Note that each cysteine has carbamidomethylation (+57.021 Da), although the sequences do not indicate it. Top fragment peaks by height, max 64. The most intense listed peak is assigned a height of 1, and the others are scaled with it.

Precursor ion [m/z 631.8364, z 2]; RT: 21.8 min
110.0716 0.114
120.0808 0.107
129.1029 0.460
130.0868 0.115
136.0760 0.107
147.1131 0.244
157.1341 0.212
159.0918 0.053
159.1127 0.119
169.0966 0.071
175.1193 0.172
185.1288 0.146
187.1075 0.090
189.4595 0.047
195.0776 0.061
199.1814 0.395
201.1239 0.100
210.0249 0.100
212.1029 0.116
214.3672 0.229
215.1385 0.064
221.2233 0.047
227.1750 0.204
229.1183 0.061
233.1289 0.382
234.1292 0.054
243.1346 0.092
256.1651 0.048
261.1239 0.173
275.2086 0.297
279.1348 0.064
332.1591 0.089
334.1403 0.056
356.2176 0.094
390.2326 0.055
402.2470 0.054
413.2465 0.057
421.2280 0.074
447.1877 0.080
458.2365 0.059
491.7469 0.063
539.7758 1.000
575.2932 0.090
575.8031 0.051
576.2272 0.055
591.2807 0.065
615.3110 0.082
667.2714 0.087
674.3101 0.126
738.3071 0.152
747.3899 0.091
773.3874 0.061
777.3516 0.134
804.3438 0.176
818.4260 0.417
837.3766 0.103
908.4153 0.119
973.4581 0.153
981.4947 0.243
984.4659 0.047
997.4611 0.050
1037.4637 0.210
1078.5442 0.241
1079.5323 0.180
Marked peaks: 129.1029 y1-H2O | 130.0868 y1-NH3 | 136.0760 Y immonium | 147.1131 y1 | 157.1341 a2 | 185.1288 b2 | 275.2086 y2 | 332.1591 int. APY | 390.2326 y3 | 447.1877 int. PYAD | 539.7758 y9++ | 575.2932 y10++ | 576.2272 int. PYADE | 747.3899 y6 | 818.4260 y7 | 981.4947 y8 | 1078.5442 y9
Candidate sequences:
- LAPYADEIDKK	99%
Modified residues: none | Elemental formula: C57H91N13O19 | Cleavages seen: 8 of 10 | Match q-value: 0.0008 | From protein: Isovaleryl-CoA dehydrogenase, mitochondrial (ivd, Q7ZTH9) | Protein positions: 58-68 | Precursor neutral mass: 1261.658 Da | Residues the ladder does not order: D6-I8

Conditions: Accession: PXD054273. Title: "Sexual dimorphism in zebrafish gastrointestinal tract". Sample organism: Danio rerio. Sample details: material: gastrointestinal tract. Proteins were proteolysed with trypsin. The peptide ions were fragmented by HCD; the mass spectrometer was Q Exactive HF.